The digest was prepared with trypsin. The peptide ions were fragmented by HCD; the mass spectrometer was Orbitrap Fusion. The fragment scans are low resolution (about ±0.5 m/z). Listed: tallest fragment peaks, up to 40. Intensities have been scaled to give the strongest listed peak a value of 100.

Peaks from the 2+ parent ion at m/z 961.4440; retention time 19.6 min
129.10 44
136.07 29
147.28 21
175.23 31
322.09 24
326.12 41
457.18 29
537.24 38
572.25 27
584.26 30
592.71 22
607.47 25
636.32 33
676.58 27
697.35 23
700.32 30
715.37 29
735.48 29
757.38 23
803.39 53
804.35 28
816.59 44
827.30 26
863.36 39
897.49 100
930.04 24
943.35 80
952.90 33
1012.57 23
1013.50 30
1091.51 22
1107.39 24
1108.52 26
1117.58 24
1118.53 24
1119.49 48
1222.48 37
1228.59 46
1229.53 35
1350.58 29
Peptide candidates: {"NKSEIKDDEYNEFYK": "probable, 85%", "KNSEIKDDEYNEFYK": "unlikely, 10%"}
Monoisotopic mass: 1920.8741 Da; Precursor error: -0.4 ppm; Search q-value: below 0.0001
Labelled peaks (best match):
457.18: y3
863.36: y6
1107.39: y8
1222.48: y9
1350.58: y10
572.25: b5
129.10: y1-H2O
700.32: y5 or b6
136.07: imm Y